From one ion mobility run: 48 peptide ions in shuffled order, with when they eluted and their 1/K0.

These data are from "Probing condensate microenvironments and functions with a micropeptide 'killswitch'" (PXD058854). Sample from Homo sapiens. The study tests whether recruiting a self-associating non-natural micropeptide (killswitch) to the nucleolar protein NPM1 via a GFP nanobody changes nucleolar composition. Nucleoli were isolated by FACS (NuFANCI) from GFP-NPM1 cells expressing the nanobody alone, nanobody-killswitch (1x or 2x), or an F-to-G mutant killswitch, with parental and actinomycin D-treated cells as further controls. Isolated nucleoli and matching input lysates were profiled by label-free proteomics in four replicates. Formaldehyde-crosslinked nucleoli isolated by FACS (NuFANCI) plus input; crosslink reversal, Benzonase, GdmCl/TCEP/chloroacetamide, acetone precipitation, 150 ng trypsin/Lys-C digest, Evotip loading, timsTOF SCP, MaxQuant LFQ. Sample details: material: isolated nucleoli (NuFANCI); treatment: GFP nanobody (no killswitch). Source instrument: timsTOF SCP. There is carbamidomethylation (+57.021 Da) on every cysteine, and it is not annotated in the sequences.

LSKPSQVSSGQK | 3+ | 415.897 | 11.4 min | 0.739
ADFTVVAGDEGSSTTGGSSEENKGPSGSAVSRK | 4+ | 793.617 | 22.9 min | 1.027
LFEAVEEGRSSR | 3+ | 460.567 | 22.1 min | 0.801
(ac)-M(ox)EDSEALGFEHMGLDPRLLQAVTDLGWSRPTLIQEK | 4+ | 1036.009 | 62.4 min | 1.182
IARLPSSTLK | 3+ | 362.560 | 21.0 min | 0.666
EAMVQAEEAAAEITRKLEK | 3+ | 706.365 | 44.2 min | 0.919
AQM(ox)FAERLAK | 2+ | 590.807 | 18.0 min | 0.920
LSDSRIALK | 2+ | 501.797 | 18.7 min | 0.854
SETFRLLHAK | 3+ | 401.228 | 22.2 min | 0.671
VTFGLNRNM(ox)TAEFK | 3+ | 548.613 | 37.0 min | 0.793
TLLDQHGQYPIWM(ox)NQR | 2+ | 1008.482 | 36.0 min | 1.185
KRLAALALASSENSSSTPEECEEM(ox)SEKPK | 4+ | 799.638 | 23.9 min | 0.964
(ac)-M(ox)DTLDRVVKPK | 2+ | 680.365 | 26.0 min | 0.999
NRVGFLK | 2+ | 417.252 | 18.9 min | 0.763
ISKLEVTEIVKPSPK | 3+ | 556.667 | 29.6 min | 0.864
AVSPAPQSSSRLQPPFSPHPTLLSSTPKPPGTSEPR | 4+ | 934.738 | 36.7 min | 1.149
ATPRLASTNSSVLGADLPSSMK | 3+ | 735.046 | 36.8 min | 0.921
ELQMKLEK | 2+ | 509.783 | 21.1 min | 0.867
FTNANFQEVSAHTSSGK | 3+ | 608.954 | 23.3 min | 0.875
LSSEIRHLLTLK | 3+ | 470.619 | 37.1 min | 0.751
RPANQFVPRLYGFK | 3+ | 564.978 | 34.6 min | 0.853
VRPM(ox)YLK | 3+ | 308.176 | 14.4 min | 0.651
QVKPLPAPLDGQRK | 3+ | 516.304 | 21.0 min | 0.864
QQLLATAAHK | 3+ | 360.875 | 16.3 min | 0.691
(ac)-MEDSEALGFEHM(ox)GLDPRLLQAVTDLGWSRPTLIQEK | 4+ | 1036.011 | 61.6 min | 1.203
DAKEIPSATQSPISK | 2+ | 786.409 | 21.6 min | 1.026
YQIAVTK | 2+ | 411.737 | 19.9 min | 0.756
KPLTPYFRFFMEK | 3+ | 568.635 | 43.3 min | 0.846
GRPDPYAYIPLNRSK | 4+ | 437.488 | 31.4 min | 0.750
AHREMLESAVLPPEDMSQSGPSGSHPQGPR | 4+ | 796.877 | 29.8 min | 0.974
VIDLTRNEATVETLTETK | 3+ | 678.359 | 37.7 min | 0.912
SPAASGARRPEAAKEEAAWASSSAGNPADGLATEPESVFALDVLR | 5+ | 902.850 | 49.6 min | 1.104
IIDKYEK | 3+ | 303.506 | 12.2 min | 0.654
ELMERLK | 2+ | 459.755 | 18.8 min | 0.813
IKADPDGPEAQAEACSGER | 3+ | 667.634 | 17.0 min | 0.853
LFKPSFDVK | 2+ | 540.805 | 31.1 min | 0.868
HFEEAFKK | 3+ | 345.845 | 14.2 min | 0.666
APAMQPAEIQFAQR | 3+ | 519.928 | 33.4 min | 0.796
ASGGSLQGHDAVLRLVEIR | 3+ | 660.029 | 39.3 min | 0.961
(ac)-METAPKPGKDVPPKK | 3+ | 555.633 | 15.6 min | 0.795
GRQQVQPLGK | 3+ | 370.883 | 12.6 min | 0.691
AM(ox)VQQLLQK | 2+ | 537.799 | 24.7 min | 0.865
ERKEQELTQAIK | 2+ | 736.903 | 16.4 min | 1.012
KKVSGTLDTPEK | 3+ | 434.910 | 11.7 min | 0.754
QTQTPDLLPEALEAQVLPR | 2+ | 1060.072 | 53.9 min | 1.225
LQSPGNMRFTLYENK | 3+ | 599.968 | 34.7 min | 0.820
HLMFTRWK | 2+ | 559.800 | 26.2 min | 0.881
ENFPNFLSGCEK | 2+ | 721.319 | 40.9 min | 0.992